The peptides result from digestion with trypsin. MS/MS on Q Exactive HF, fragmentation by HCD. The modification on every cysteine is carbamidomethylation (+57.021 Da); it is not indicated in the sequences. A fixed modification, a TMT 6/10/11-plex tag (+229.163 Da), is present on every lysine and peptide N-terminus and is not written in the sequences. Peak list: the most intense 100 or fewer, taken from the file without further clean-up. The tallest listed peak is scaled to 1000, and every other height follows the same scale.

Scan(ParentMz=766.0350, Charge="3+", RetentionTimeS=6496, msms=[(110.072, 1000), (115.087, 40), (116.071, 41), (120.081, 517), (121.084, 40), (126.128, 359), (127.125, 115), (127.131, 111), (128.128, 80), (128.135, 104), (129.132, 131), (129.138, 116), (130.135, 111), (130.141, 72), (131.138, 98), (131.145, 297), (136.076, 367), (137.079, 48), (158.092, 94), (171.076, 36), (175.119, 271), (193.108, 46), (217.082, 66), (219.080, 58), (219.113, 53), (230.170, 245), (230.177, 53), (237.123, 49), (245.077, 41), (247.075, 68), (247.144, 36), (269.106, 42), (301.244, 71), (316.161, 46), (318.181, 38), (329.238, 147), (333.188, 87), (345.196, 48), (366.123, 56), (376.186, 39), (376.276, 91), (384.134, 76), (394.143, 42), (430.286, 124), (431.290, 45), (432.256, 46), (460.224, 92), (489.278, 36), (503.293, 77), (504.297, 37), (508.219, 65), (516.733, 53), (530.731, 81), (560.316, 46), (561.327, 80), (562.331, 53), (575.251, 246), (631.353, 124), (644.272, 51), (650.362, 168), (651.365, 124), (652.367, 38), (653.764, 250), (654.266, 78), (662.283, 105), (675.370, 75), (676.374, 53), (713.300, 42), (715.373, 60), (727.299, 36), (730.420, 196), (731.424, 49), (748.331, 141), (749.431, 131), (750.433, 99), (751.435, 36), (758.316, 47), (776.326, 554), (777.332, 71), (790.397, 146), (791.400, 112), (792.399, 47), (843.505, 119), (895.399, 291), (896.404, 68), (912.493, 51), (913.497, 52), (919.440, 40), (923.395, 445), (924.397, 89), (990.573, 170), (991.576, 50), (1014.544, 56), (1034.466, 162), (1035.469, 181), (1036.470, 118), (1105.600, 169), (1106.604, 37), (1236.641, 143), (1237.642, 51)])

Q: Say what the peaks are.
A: 175.12 is y1 +R | 489.28 is y4 +SNL | 560.32 is y5 +A | 631.35 is y6 +A | 730.42 is y7 +V | 843.51 is y8 +I | 990.57 is y9 +F | 1105.60 is y10 +D | 1236.64 is y11 +M | 345.20 is b1 +D | 460.22 is b2 +D | 575.25 is b3 +D | 662.28 is b4 +S | 776.33 is b5 +N | 923.40 is b6 +F | 530.73 is b7^2 +H | 653.76 is b9^2 +MD | 727.30 is b10^2 +F | 158.09 is y1-NH3 | 644.27 is b4-H2O | 758.32 is b5-H2O | 895.40 is b14-H2O^2 | 748.33 is a5 | 219.08 is int MD-CO | 247.08 is int MD | 269.11 is int HM | 376.19 is int DFI | 384.13 is int HMD | 394.14 is int MDF | 110.07 is immonium H | 120.08 is immonium F | 230.17 is tag ion | 126.13 is reporter | 127.13 is reporter | 127.13 is reporter | 128.13 is reporter | 128.14 is reporter | 129.13 is reporter | 129.14 is reporter | 130.14 is reporter | 130.14 is reporter | 131.14 is reporter | 131.15 is reporter | 121.08 is immonium F isotope | 654.27 is b9^2 isotope | 731.42 is y7 isotope | 777.33 is b5 isotope | 924.40 is b6 isotope | 991.58 is y9 isotope | 1106.60 is y10 isotope | 1237.64 is y11 isotope

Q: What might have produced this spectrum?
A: DDDSNFHMDFIVAASNLR
Confidence in the match: 0.99

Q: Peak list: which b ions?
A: b1, b2, b3, b4, b5, b6, b7, b9 and b10.

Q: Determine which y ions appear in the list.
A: y1, y4, y5, y6, y7, y8, y9, y10 and y11.

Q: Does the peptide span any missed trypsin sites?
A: The peptide contains none.